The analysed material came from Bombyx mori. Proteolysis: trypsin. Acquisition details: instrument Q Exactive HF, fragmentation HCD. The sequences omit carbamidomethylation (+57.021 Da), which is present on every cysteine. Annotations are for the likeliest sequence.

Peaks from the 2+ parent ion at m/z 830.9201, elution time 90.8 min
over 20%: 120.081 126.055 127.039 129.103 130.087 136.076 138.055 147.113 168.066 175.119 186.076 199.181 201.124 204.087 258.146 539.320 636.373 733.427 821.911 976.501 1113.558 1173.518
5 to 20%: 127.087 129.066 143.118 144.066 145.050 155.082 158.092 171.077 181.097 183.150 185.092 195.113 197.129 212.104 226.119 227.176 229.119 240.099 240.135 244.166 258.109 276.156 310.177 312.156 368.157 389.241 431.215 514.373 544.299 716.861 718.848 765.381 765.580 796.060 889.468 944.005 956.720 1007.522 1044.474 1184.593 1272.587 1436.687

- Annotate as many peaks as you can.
  y1 at 147.113, y2 at 276.156, y3 at 389.241, y8 at 889.468, y9 at 976.501, y10 at 1113.558, y11 at 1184.593, y13^2 at 716.861, b2 at 229.119, b10 at 1044.474, b11 at 1173.518, b12 at 1272.587, y1-H2O at 129.103, y1-NH3 at 130.087, y2-H2O at 258.146, b3-H2O at 312.156, a2 at 201.124, parent-H2O^2 at 821.911, Imm-F at 120.081

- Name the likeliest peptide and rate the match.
  EVTFAHSSANEVLEK
Match confidence: 99%

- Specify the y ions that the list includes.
  y1, y2, y3, y8, y9, y10, y11 and y13.

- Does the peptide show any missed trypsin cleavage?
  Zero missed sites.

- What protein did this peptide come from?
  Protein disulfide-isomerase (erp57, Q587N3), residues 178 to 192.

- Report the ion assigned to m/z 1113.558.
  The peak at m/z 1113.558 is y10: the last 10 residues (HSSANEVLEK), charge 1+.